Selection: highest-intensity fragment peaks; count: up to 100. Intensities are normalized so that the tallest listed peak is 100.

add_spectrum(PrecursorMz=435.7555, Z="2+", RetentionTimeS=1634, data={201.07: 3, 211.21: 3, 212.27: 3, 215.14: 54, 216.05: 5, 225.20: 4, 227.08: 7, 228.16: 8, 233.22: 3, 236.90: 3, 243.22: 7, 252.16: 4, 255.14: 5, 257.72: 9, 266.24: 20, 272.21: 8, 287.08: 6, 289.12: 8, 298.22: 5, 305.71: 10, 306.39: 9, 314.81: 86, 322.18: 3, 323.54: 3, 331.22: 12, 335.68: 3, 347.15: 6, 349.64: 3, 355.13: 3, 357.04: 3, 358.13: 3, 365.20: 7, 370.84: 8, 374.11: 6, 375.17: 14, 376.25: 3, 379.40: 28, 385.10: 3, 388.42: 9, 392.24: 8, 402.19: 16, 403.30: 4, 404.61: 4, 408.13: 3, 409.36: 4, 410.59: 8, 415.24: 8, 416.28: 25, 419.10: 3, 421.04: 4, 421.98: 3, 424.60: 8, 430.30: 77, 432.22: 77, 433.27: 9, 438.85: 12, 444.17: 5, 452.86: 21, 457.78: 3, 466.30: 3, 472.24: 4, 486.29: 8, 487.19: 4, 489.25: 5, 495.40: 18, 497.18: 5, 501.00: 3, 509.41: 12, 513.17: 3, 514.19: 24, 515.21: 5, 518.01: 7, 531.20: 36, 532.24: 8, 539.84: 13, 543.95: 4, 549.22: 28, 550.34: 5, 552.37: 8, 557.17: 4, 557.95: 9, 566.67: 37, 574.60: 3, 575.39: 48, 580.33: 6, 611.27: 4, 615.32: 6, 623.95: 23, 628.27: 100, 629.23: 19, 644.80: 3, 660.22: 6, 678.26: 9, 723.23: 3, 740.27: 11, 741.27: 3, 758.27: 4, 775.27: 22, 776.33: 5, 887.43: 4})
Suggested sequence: EIPVTGVR (confident, 98%)
PTMs: none | Theoretical neutral mass: 869.4971 Da | Backbone bonds with an ion: 4 of 7 | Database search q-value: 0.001 | Protein match: Lipoamide acyltransferase component of branched-chain alpha-keto acid dehydrogenase complex (bfmBB, P37942) | Protein positions: 196-203 | Taxon: Bacillus subtilis | Stretches of unproven order: E1-I2, G6-R8
Assignments: {"215.14": "a2", "266.24": "y5++", "314.81": "y6++", "322.18": "b3-H2O", "331.22": "y3", "432.22": "y4", "433.27": "y4 isotope", "513.17": "y5-H2O", "514.19": "y5-NH3", "515.21": "y5-NH3 isotope", "531.20": "y5", "532.24": "y5 isotope", "628.27": "y6", "629.23": "y6 isotope", "678.26": "b7-H2O"}

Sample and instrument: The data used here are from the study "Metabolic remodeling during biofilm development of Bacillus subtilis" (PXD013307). Biological source: Bacillus subtilis subsp. subtilis NCIB 3610 = ATCC 6051 = DSM 10. Digestion protease: trypsin. How were the ions fragmented? By HCD. Fragment tolerance: 0.5 m/z.